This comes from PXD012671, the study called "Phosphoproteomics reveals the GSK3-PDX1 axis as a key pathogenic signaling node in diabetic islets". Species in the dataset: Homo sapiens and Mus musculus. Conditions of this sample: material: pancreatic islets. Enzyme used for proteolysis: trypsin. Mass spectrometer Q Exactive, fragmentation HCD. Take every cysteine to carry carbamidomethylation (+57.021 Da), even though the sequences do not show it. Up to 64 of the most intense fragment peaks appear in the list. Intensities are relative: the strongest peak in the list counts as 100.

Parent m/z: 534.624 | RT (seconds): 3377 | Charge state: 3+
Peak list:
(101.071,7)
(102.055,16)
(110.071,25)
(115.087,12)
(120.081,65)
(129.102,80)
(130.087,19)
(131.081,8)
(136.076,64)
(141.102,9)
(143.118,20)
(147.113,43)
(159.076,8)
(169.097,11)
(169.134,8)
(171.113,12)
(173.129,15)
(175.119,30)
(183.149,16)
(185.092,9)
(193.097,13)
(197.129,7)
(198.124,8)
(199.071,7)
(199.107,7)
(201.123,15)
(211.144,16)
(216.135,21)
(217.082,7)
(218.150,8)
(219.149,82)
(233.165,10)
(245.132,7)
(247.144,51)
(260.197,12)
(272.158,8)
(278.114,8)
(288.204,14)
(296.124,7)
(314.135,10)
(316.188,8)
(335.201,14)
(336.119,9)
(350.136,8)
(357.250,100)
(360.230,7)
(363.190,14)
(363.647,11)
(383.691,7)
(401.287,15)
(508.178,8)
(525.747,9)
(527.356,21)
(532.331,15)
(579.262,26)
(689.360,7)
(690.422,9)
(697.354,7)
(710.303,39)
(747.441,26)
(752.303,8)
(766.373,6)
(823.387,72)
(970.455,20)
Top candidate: SKPAPSESAGYGIPLK
Certainty: 0.99
Mods: none
Bond coverage: 8 of 15
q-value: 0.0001
Protein: Receptor expression-enhancing protein 3 (REEP3, Q6NUK4)
Position in protein: 180-195
Order taken from the database: S1-K2, P3-E7, S8-A9, G12-I13
Fragment annotation: 102.055 [immonium E]; 129.102 [y1-H2O]; 130.087 [y1-NH3]; 136.076 [immonium Y]; 147.113 [y1]; 198.124 [b2-H2O]; 199.107 [b2-NH3]; 216.135 [b2]; 260.197 [y2]; 278.114 [int(GYG)]; 296.124 [int(PSE-H2O)]; 314.135 [int(PSE)]; 357.250 [y3]; 383.691 [b8-H2O++]; 527.356 [y5]; 690.422 [y6]; 697.354 [b7]; 747.441 [y7]; 766.373 [b8-H2O]
Another precursor seems to contribute: VFLMSESEK (2+, m/z 535.27): 247.144 [b2]; 360.230 [b3]; 363.190 [y3]; 579.262 [y5]; 710.303 [y6]; 823.387 [y7]; 970.455 [y8]